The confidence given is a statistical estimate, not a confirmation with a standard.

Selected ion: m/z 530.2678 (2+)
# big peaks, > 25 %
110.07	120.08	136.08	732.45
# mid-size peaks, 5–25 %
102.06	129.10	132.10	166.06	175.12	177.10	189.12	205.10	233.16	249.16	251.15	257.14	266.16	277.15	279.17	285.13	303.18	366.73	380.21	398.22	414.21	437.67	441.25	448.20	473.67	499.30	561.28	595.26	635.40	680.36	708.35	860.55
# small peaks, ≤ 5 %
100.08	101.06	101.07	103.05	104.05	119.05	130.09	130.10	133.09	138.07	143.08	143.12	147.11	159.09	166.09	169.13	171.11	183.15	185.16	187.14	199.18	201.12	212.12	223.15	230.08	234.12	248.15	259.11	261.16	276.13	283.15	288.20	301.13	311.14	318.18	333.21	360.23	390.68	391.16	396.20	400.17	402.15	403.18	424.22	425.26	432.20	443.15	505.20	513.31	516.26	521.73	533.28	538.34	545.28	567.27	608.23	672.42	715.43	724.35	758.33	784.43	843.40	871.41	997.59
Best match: HFIYFYLG
Chance of being right: 95%
Modified residues: none; Monoisotopic mass: 1058.5226 Da; Intensity explained: 52%; Measured neutral mass: 1058.521 Da; Order taken from the database: H1-F2, L7-G8
Peak identities: imm(H) 110.07 | imm(F) 120.08 | imm(Y) 136.08 | y2-H2O 171.11 | y2 189.12 | int. FI-CO 233.16 | int. IY-CO 249.16 | a2 257.14 | int. FI 261.16 | int. IY 277.15 | int. YF-CO 283.15 | b2 285.13 | int. YF 311.14 | b3-H2O 380.21 | b3 398.22 | int. FIY 424.22 | a4 533.28 | b4 561.28 | a5 680.36 | b5 708.35 | b6 871.41

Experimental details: In terms of species, the sample is from Drosophila melanogaster. Digestion protease: trypsin. Tandem mass spectra were obtained on Q Exactive by means of HCD fragmentation.